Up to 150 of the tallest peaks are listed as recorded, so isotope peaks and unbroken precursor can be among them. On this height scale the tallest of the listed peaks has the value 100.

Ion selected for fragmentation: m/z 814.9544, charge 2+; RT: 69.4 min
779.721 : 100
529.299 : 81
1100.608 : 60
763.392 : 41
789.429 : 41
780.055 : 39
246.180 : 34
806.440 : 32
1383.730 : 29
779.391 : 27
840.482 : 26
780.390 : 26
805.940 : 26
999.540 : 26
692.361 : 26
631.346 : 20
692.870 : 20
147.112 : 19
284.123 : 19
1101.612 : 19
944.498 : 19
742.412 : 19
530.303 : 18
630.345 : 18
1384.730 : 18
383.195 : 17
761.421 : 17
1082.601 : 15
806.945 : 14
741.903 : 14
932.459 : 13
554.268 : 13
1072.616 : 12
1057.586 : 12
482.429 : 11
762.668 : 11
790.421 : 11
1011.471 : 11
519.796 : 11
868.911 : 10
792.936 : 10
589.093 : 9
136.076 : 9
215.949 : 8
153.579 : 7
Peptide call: RKEEFVPLTPGEVK, 90%
Elemental formula: C74H121N19O22
Theoretical neutral mass: 1627.8934 Da
Mass error: +0.5 ppm
Bonds covered: 5 of 13
Observed mass: 1627.894 Da
Order not fixed by the main ion series: R1-V6, P7-L8, P10-E12
Fragment matches:
y1	147.112
y2	246.180
internal-PGE	284.123
internal-PGEV	383.195
y5	529.299
y5 13C	530.303
y6	630.345
b12^2	692.361
b13^2	741.903
b6	789.429
precursor-H2O^2	805.940
precursor-NH3^2	806.440
precursor-NH3^2 13C	806.945
y8	840.482
a9	1072.616
b9-H2O	1082.601
b9	1100.608
b9 13C	1101.612
b12	1383.730
b12 13C	1384.730

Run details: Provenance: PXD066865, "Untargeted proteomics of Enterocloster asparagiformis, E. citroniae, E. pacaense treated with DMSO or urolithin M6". Enzymatic digestion was performed using trypsin. Measurements were performed with Orbitrap Fusion as the instrument.